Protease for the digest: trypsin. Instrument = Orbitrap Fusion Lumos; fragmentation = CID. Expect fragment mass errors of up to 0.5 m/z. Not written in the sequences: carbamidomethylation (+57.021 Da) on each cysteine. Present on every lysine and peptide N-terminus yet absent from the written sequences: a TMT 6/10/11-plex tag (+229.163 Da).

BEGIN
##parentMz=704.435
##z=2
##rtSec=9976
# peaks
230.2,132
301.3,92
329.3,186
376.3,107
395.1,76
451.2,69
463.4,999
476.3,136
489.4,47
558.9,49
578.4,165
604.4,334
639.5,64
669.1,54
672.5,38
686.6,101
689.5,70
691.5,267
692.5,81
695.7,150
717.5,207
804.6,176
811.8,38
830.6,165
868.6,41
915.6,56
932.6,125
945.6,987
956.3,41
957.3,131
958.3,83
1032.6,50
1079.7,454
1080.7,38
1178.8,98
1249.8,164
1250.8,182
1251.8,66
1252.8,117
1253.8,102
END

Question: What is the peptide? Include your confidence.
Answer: VFQILDSK
Certainty: firm

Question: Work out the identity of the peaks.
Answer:
301.3,a1
329.3,b1
376.3,y1
463.4,y2
476.3,b2
578.4,y3
604.4,b3
689.5,a4
691.5,y4
692.5,y4 M+1
695.7,p-H2O++
717.5,b4
804.6,y5
830.6,b5
915.6,y6-NH3
932.6,y6
945.6,b6
1032.6,b7
1079.7,y7
1080.7,y7 M+1

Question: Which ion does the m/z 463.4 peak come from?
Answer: What appears at m/z 463.4 is y2, namely the last 2 residues (SK), charge 1+.

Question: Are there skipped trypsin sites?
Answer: There are none.

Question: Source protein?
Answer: Fatty acyl-CoA reductase 2 (FAR2, Q96K12), residues 56 to 63.